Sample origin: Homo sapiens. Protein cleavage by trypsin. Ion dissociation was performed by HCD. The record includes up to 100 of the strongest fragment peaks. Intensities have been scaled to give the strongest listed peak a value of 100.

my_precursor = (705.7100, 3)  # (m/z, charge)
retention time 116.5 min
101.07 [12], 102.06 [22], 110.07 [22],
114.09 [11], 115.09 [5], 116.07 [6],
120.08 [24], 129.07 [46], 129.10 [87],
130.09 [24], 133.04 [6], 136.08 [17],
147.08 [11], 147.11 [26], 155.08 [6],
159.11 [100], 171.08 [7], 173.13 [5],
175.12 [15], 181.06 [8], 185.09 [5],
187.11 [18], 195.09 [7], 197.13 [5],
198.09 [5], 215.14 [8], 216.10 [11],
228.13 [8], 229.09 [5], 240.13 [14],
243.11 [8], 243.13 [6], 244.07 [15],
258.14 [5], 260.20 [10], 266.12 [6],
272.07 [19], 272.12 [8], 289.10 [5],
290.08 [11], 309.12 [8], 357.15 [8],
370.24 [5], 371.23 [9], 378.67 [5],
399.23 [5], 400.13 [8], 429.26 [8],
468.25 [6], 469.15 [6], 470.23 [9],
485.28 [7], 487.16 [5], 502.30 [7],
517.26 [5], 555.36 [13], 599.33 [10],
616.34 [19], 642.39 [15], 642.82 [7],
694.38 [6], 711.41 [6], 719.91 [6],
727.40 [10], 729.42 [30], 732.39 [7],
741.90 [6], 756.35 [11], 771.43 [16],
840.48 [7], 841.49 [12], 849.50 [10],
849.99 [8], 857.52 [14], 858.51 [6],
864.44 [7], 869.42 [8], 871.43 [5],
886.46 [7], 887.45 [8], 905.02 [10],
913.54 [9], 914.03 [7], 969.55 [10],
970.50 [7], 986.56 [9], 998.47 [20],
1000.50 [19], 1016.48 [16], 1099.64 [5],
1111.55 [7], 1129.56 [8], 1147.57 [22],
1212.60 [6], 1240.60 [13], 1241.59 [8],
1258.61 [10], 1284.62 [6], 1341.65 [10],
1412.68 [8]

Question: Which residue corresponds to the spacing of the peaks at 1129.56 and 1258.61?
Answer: Delta = 129.05; match: glutamate (E) (residue mass 129.04).

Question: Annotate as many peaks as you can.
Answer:
- y1 +K, 147.11
- y2 +L, 260.20
- y4 +NQ, 502.30
- y5 +N, 616.34
- y6 +L, 729.42
- y7 +K, 857.52
- y7++, 429.26
- y8 +E, 986.56
- y9 +L, 1099.64
- y14++, 849.50
- y15++ +Q, 913.54
- b2 +EC[+57.0215], 290.08
- b7, 887.45
- b8 +E, 1016.48
- b9 +L, 1129.56
- b10 +E, 1258.61
- b14++, 864.44
- y1-H2O, 129.10
- y1-NH3, 130.09
- y3-H2O, 370.24
- y3-NH3, 371.23
- y4-NH3, 485.28
- y7-NH3, 840.48
- y8-NH3, 969.55
- y15-NH3++, 905.02
- b2-H2O, 272.07
- b3-H2O, 400.13
- b4-H2O, 487.16
- b6-H2O, 756.35
- b6-H2O++, 378.67
- b7-H2O, 869.42
- b8-H2O, 998.47
- b9-H2O, 1111.55
- b10-H2O, 1240.60
- b10-NH3, 1241.59
- b12-NH3++, 741.90
- a1, 102.06
- int(NNQ), 357.15
- int(RLE), 399.23
- imm(Q), 101.07
- imm(C(cam)), 133.04

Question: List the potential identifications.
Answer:
- EC[+57.0215]QSLRLELEKLNNQLK	99%